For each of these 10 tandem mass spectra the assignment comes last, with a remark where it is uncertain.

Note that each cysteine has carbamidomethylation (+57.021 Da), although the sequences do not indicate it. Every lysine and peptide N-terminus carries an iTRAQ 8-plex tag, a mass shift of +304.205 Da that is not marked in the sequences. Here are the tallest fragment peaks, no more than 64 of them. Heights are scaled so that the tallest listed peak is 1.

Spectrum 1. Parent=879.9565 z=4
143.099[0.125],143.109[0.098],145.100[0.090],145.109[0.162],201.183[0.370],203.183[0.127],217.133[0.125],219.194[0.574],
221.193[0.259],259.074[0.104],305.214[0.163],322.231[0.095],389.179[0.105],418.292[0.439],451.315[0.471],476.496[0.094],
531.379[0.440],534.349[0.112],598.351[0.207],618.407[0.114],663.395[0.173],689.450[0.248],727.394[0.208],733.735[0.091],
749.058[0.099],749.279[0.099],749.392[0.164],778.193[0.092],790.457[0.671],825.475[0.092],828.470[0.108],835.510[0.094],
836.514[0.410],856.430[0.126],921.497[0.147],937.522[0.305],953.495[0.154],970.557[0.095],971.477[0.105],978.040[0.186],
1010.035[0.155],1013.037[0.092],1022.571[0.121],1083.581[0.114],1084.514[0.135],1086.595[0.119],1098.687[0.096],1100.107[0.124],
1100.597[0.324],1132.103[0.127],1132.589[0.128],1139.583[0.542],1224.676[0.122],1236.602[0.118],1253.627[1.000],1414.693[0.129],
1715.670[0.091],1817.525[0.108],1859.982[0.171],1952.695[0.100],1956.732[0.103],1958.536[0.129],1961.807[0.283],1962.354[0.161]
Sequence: LLSGDFSDNPFLKEM(+15.99)LNNEEM(+15.99)K as its M+1 isotope
Posterior probability: 98%
Other possibilities: none
Formula: C133[13C]21H247N36[15N]3O49S2; Cleavages seen: 16 of 21
Peak annotations: tag ion (305.214), b1 (418.292), y1 (451.315), b2 (531.379), y2-CH4SO (534.349), y2 (598.351), b3 (618.407), y3-CH4SO (663.395), y3 (727.394), b5 (790.457), y4 (856.430), y10-CH4SO²⁺ (921.497), b6 (937.522), y10²⁺ (953.495), y11-CH4SO²⁺ (978.040), y11²⁺ (1010.035), y12²⁺ (1083.581), y6 (1084.514), b14²⁺ (1086.595), y13-CH4SO²⁺ (1100.107), y13-CH4SO²⁺ iso1 (1100.597), y13²⁺ (1132.103), y13²⁺ iso1 (1132.589), b8 (1139.583), b9-NH3 (1236.602), b9 (1253.627)

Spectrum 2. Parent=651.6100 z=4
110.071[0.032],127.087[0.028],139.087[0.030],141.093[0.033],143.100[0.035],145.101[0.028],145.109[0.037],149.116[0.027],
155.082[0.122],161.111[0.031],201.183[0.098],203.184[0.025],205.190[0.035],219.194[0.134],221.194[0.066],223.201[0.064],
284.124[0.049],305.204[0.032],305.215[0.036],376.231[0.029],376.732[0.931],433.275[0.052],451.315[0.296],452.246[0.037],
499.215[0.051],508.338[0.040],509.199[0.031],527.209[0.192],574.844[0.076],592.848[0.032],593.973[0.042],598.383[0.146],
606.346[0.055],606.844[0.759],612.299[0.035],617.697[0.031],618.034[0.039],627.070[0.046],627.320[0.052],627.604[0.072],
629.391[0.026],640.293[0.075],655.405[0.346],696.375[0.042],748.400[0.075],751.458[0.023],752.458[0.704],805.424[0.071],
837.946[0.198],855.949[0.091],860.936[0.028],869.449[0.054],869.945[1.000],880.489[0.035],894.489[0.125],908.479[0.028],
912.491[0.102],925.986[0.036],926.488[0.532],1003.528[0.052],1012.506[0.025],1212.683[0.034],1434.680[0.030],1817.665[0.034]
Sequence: unidentified

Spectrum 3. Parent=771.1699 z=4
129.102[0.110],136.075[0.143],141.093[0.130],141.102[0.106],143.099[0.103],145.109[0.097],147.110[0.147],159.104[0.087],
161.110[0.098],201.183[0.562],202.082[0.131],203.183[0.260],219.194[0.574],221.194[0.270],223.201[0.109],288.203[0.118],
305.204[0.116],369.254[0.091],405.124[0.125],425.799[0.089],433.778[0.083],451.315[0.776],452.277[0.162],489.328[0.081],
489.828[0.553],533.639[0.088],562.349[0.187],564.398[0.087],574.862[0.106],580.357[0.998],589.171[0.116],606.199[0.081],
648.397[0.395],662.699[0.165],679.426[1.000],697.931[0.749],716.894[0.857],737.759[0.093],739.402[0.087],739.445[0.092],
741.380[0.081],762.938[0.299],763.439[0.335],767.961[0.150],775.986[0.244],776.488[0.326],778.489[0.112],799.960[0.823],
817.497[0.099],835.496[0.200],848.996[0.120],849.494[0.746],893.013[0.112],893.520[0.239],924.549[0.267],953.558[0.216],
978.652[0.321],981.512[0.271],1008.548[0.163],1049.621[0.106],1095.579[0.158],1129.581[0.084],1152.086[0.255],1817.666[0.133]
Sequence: none found

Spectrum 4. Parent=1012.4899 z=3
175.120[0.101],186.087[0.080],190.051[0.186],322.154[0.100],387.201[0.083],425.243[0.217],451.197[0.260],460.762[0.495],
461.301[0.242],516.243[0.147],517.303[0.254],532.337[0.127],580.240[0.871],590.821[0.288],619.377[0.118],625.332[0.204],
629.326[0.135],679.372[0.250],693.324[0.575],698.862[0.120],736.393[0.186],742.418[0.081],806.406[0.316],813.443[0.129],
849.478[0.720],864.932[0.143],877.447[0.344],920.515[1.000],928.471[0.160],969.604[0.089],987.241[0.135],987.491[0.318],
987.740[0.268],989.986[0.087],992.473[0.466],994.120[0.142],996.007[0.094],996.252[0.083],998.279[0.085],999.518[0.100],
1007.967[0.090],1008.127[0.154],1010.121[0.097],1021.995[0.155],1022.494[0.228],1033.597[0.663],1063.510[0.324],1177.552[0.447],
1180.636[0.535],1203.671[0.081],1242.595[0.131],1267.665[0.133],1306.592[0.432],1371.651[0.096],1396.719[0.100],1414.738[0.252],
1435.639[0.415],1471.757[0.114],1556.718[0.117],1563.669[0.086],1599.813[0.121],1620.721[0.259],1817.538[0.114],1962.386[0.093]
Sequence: GVAM(+15.99)GLALM(+15.99)SFGQEENADALIEEM(+15.99)R as its M+1 isotope
Posterior probability: 99%
Other possibilities: none
Formula: C120[13C]7H208N33[15N]O45S3; Cleavages seen: 23 of 24
Peak annotations: y1 (175.120), int(GQ) (186.087), y2 (322.154), y3-CH4SO (387.201), y3 (451.197), b2 (461.301), y4-CH4SO (516.243), b3 (532.337), y4 (580.240), y5-CH4SO (629.326), b4 (679.372), y5 (693.324), b5 (736.393), y6-CH4SO (742.418), y6 (806.406), y7-CH4SO (813.443), b6 (849.478), y7 (877.447), b7 (920.515), y8-CH4SO (928.471), b8-CH4SO (969.604), y8 (992.473), y9-CH4SO (999.518), b8 (1033.597), y9 (1063.510), y10 (1177.552), b9 (1180.636), b10-CH4SO (1203.671), y11-CH4SO (1242.595), b10 (1267.665), y11 (1306.592), y12-CH4SO (1371.651), b11-H2O (1396.719), b11 (1414.738), y12 (1435.639), b12 (1471.757), y14-CH4SO (1556.718), b13 (1599.813), y14 (1620.721)

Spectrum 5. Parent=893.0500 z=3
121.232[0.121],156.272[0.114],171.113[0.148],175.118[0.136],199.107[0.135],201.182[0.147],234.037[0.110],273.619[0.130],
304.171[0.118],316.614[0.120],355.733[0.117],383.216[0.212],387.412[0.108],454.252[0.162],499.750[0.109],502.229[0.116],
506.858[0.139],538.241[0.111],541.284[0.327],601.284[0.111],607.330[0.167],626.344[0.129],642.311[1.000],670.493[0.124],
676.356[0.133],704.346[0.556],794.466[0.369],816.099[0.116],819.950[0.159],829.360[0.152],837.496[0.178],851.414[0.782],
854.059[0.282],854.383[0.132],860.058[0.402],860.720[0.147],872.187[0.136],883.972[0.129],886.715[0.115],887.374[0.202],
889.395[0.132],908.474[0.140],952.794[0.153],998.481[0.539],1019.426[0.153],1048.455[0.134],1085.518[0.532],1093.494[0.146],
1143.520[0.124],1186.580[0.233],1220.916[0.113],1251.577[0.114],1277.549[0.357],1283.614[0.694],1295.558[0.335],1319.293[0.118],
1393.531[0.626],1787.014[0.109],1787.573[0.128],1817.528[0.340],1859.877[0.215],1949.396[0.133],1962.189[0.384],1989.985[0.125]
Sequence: no confident match

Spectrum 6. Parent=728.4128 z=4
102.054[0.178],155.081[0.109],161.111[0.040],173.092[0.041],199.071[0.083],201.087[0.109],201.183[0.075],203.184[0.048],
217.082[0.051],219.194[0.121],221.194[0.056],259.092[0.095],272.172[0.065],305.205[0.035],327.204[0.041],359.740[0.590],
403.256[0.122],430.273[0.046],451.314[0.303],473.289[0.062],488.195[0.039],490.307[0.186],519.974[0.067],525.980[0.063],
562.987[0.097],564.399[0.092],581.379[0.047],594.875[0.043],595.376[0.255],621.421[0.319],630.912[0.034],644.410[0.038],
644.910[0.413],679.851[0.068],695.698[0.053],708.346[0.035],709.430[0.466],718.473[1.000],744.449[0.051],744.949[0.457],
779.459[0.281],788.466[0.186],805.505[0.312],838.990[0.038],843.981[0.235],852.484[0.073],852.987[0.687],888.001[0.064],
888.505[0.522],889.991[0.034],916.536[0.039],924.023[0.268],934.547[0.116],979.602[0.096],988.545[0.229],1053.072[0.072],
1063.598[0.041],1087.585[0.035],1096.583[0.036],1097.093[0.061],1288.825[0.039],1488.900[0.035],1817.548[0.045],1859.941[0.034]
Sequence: KNQPLVEASEAAEESPGLK as its M+1 isotope
Posterior probability: 99%
Other possibilities: none
Formula: C106[13C]21H213N32[15N]3O41; Cleavages seen: 15 of 18
Peak annotations: imm E (102.054), int(PG) (155.081), int(EA-CO) (173.092), int(SE-H2O) (199.071), int(EA) (201.087), int(SE) (217.082), int(EE) (259.092), y4²⁺ (359.740), y5²⁺ (403.256), y1 (451.314), b3²⁺ (490.307), y2 (564.399), b5²⁺ (595.376), y3 (621.421), b6²⁺ (644.910), b7²⁺ (709.430), y4 (718.473), b8²⁺ (744.949), b9-H2O²⁺ (779.459), b9²⁺ (788.466), y5 (805.505), b10-H2O²⁺ (843.981), b10²⁺ (852.987), b11²⁺ (888.505), y6-H2O (916.536), b12²⁺ (924.023), y6 (934.547), b3 (979.602), b13²⁺ (988.545), b14²⁺ (1053.072), y7 (1063.598), b15-H2O²⁺ (1087.585), b15²⁺ (1096.583), b15²⁺ iso1 (1097.093), b6 (1288.825), b8 (1488.900)

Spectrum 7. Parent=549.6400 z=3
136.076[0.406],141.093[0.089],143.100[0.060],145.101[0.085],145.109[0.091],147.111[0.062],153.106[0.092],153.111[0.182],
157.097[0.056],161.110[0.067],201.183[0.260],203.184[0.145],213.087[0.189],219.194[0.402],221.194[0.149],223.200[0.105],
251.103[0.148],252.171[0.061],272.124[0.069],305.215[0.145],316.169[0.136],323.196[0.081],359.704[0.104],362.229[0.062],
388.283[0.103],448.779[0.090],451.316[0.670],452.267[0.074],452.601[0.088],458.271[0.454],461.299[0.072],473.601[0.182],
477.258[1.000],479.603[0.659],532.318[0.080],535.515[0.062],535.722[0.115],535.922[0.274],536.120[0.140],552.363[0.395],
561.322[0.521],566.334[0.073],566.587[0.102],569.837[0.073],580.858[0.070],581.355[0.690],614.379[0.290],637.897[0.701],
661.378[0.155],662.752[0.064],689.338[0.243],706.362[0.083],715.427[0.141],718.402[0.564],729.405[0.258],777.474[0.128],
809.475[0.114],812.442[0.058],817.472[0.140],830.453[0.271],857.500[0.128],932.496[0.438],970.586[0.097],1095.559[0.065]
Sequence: GADLGVDYTK
Posterior probability: 98%
Other possibilities: none
Formula: C59[13C]14H119N17[15N]2O23; Cleavages seen: 7 of 9
Peak annotations: imm Y (136.076), int(GVD) (272.124), tag ion (305.215), b1 (362.229), y1 (451.316), y2 (552.363), b4 (661.378), y3 (715.427), b5 (718.402), y4-H2O (812.442), b6 (817.472), y4 (830.453), b7 (932.496), b8 (1095.559)

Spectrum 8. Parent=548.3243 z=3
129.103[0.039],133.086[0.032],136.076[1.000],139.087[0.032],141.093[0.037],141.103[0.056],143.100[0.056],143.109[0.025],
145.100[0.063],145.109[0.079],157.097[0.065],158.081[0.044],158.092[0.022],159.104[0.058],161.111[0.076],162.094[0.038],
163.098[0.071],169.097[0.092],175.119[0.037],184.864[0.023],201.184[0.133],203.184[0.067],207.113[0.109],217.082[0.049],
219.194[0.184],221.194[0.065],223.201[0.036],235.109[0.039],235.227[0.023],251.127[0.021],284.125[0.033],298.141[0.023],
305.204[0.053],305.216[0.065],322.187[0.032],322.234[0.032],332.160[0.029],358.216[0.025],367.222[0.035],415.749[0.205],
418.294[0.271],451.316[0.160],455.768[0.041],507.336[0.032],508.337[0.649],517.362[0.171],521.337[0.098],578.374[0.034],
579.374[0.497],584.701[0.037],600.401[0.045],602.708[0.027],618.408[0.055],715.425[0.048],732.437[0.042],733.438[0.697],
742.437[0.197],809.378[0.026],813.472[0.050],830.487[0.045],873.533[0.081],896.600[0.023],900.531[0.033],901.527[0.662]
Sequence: IVTDPAYAGK
Posterior probability: 99%
Other possibilities: none
Formula: C61[13C]14H123N17[15N]2O21; Cleavages seen: 9 of 9
Peak annotations: imm Y (136.076), int(PA-CO) (141.103), int(PA) (169.097), int(AY-CO) (207.113), int(TD) (217.082), int(AY) (235.109), int(DPA) (284.125), tag ion (305.216), int(PAY) (332.160), b1 (418.294), y1 (451.316), y6²⁺ (455.768), y2 (508.337), b2 (517.362), y3 (579.374), b3-H2O (600.401), b3 (618.408), b4-H2O (715.425), b4 (733.438), y4 (742.437), y5 (813.472), b5 (830.487), a6 (873.533), b6 (901.527)

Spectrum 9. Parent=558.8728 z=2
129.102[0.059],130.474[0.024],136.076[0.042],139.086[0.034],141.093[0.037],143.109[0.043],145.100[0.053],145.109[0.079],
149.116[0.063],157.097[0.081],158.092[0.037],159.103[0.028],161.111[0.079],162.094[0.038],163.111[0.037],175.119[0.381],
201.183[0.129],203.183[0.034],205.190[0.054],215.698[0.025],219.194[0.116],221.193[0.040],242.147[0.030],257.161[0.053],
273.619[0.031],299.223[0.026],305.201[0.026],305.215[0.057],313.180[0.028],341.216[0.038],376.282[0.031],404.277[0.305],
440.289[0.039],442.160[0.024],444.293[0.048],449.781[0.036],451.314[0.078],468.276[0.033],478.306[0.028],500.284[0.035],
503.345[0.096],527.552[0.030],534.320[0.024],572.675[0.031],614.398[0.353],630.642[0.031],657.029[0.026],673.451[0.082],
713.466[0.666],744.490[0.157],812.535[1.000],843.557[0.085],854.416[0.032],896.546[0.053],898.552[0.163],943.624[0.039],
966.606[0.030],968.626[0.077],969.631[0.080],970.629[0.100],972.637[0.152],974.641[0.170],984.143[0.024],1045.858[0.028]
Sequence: VVGLAVVR
Posterior probability: 99%
Other possibilities: none
Formula: C44[13C]7H93N14[15N]O12; Cleavages seen: 6 of 7
Peak annotations: y1-NH3 (158.092), y1 (175.119), int(GLA) (242.147), y2-NH3 (257.161), tag ion (305.215), int(VGLA) (341.216), a1 (376.282), b1 (404.277), y4 (444.293), b2 (503.345), y6 (614.398), b4 (673.451), y7 (713.466), b5 (744.490), b6 (843.557)

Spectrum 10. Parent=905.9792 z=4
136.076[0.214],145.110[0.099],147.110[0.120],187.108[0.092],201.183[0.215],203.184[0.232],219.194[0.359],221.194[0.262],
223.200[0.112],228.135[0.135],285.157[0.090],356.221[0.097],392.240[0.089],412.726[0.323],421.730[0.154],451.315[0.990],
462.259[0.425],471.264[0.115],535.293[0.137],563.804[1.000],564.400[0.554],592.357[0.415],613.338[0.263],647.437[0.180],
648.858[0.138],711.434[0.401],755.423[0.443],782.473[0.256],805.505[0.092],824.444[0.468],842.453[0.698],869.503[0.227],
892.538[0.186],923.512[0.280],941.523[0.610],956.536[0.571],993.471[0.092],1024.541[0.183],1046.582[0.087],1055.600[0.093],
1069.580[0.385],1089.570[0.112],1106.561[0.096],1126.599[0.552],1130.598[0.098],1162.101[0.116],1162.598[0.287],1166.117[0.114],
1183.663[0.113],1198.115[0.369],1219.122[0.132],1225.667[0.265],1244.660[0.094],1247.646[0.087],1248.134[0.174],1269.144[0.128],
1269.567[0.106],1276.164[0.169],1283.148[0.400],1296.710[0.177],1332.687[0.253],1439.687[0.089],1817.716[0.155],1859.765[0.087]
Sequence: SSLYSVQGVAFESKDDDGAVSSAM(+15.99)IK as its M+1 isotope
Posterior probability: 95%
Other possibilities: SSLYSVQGVAFESKDDDAGVSSAM(+15.99)IK as its M+1 isotope, 5%
Formula: C136[13C]21H255N38[15N]3O53S; Cleavages seen: 19 of 25
Peak annotations under the best match: imm Y (136.076), int(SV) (187.108), int(VQ) (228.135), int(VQG) (285.157), y3²⁺ (356.221), b1 (392.240), y1 (451.315), y2 (564.400), b3 (592.357), y3-CH4SO (647.437), y3 (711.434), b4 (755.423), y4 (782.473), y5-CH4SO (805.505), b5-H2O (824.444), b5 (842.453), y5 (869.503), y6-CH4SO (892.538), b6-H2O (923.512), b6 (941.523), y6 (956.536), y14²⁺ (1024.541), b14²⁺ (1046.582), y7 (1055.600), b7 (1069.580), b8 (1126.599), y16-CH4SO²⁺ (1130.598), y16²⁺ (1162.598), y17-CH4SO²⁺ (1166.117), y9 (1183.663), y17²⁺ (1198.115), b17²⁺ (1219.122), b9 (1225.667), y19²⁺ (1276.164), b19²⁺ (1283.148), b10 (1296.710), b20²⁺ (1332.687)

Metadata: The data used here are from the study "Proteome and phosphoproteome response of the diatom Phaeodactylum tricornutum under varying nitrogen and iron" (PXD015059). The sample under study is from Phaeodactylum tricornutum. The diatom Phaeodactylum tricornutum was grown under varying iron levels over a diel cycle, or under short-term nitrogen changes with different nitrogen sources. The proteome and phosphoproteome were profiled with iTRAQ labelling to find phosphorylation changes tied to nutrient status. Trypsin digestion, iTRAQ 8-plex labelling, fractionation, IMAC phosphopeptide enrichment for phospho runs, LC-MS/MS on LTQ Orbitrap Velos or Velos Pro. Recorded on LTQ Orbitrap Velos.